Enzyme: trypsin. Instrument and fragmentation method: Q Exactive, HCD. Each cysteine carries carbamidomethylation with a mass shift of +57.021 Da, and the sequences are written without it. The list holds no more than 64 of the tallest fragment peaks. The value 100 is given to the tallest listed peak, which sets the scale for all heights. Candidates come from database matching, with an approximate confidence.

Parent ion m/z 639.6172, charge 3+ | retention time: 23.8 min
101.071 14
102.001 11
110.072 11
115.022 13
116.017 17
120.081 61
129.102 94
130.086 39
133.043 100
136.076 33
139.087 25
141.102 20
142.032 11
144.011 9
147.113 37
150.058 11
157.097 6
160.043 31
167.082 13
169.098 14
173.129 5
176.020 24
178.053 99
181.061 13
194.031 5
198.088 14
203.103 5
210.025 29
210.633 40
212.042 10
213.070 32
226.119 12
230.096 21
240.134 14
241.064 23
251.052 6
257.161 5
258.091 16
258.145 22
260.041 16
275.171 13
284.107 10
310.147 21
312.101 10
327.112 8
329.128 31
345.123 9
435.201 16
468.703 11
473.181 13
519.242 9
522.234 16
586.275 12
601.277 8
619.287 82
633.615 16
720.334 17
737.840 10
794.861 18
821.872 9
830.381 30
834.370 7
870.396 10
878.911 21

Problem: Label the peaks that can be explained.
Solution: y1 at 147.11, y2 at 275.17, y3 at 435.20, y4 at 522.23, y5 at 619.29, y5^2 at 310.15, y6 at 720.33, y7 at 834.37, y12^2 at 737.84, y13^2 at 794.86, y14^2 at 830.38, y15^2 at 878.91, y15^3 at 586.28, b2 at 258.09, b3 at 329.13, b8^2 at 468.70, y1-H2O at 129.10, y1-NH3 at 130.09, y2-H2O at 257.16, y2-NH3 at 258.15, y5-H2O at 601.28, y14-NH3^2 at 821.87, y15-NH3^2 at 870.40, a1 at 133.04, a2 at 230.10, prec-H2O^3 at 633.62, internal-PA-CO at 141.10, internal-PA at 169.10, internal-PSC-H2O at 327.11, internal-PSC at 345.12, internal-PSCQ at 473.18, Imm-Q at 101.07, Imm-F at 120.08, Imm-Y at 136.08

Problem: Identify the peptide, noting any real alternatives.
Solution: CPANSRYSFNTPSCQK (99%)